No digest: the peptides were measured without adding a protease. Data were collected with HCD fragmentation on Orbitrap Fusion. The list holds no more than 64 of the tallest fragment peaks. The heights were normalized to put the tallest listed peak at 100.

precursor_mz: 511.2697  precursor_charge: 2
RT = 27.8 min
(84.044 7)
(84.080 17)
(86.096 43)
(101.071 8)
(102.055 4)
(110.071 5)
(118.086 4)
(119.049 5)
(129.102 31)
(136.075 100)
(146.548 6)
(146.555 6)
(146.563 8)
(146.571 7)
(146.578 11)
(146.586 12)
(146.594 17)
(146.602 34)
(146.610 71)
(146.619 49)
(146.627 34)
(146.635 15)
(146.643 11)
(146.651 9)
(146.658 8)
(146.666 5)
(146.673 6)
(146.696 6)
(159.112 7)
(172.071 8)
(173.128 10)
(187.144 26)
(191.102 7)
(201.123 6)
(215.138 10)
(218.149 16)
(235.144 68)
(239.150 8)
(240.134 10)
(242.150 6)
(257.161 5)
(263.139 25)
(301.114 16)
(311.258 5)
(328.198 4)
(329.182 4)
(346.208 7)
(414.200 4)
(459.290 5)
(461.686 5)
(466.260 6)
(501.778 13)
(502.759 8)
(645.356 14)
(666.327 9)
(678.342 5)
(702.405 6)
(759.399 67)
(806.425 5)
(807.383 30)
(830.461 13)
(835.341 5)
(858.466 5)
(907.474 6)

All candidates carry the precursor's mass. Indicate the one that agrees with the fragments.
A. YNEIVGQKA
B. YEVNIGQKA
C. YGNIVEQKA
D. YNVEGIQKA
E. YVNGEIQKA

E (YVNGEIQKA).

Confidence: secure, 99%
Annotated peaks: immonium E-H2O = 84.044 | immonium K-NH3 = 84.080 | immonium L/I = 86.096 | immonium Q = 101.071 | immonium E = 102.055 | immonium Y = 136.075 | y2-NH3 = 201.123 | y2 = 218.149 | a2 = 235.144 | b2 = 263.139 | internal NGE = 301.114 | y3-H2O = 328.198 | y3-NH3 = 329.182 | y3 = 346.208 | internal NGEI = 414.200 | y4 = 459.290 | p-NH3²⁺ = 502.759 | y6 = 645.356 | y7 = 759.399 | y8 = 858.466